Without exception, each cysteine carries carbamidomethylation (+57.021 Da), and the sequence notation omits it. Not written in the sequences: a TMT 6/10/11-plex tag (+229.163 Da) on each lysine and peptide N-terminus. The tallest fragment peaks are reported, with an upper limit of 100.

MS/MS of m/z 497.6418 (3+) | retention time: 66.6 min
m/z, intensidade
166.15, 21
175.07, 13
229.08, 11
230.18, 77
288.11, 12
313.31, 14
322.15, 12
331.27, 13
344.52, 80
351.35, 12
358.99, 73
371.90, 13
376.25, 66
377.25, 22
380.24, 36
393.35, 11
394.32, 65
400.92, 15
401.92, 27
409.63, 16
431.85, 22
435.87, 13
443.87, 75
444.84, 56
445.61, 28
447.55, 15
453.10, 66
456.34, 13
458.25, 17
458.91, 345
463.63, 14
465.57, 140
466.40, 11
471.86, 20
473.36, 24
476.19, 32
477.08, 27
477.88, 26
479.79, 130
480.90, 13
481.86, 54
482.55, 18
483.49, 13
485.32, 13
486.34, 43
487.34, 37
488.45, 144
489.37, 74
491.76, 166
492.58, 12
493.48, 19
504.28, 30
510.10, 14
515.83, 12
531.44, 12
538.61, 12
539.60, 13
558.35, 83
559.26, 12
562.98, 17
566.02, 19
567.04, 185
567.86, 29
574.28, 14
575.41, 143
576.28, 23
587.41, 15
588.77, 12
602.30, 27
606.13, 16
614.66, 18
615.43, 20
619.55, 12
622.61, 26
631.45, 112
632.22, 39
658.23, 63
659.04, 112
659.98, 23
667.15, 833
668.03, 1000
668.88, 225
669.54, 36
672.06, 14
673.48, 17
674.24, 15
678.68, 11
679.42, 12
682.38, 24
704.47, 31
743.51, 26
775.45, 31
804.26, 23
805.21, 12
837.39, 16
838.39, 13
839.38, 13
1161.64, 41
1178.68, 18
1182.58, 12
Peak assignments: 344.52 -> y4-NH3(2+) | 376.25 -> y1 | 377.25 -> y1 isotope | 394.32 -> b3(2+) | 458.91 -> b4(2+) | 486.34 -> y2-H2O | 491.76 -> p-H2O(3+) | 504.28 -> y2 | 558.35 -> b6(2+) or y3-NH3 | 567.04 -> y6(2+) | 575.41 -> y3 | 576.28 -> y3 isotope | 704.47 -> y4 | 775.45 -> y5
Candidate: EKAEAQK
How sure: 99%
Also possible: none
Mods: only the fixed ones
Formula: C57[13C]12H118N13[15N]3O19
Calculated mass: 1489.9073 Da
Bonds covered: 6 of 6
Protein: Inter alpha-trypsin inhibitor, heavy chain 4 (Itih4, F7EYF5)
Residues: 97-103
Measured neutral mass: 1489.904 Da
Order not fixed by the main ion series: none

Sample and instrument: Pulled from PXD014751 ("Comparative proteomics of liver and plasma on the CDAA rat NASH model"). The sample material stems from Rattus norvegicus. Conditions of this sample: strain: Han Wistar (RjHan:WI); time: 12 weeks on diet; diet: CDAA and CSAA animals mixed in one TMT plex. The digestion used trypsin. Instrument: Orbitrap Fusion Lumos; fragmentation: CID. Expect fragment mass errors of up to 0.5 m/z.